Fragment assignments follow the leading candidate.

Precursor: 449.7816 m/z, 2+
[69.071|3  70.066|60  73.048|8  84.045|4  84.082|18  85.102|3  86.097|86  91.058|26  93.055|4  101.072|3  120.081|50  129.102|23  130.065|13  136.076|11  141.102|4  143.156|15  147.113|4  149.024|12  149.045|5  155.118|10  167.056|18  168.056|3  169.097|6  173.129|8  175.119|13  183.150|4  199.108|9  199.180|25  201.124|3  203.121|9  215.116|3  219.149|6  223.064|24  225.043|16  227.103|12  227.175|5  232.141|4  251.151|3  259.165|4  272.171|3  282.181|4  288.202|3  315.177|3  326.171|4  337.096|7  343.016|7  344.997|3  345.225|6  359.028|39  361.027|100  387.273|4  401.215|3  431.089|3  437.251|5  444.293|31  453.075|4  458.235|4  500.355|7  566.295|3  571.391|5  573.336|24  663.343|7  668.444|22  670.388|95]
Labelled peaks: 175.119 -> y(1)+ +R, 288.202 -> y(2)+ +I, 387.273 -> y(3)+ +V, 500.355 -> y(4)+ +I, 571.391 -> y(5)+ +A, 668.444 -> y(6)+ +P, 203.121 -> a(2)+, 282.181 -> internal PAI, 70.066 -> P immonium, 86.097 -> L/I immonium
Shortlist:
1) VMPAIVIR | 99%
Calculated mass: 897.5470 Da | Precursor error: +1.8 ppm | Intensity explained: 23% | Cleavages seen: 6 of 7 | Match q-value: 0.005 | Protein's organism: Candida albicans | Measured neutral mass: 897.549 Da | Stretches of unproven order: V1-M2

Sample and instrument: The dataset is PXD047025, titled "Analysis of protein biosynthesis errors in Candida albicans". Species sampled: Candida albicans. Conditions of this sample: strain: T0; genotype: wild type; material: cells; medium: YPD; time: exponential phase (OD 1.0-1.5). Proteins were digested with trypsin. MS used: Q Exactive.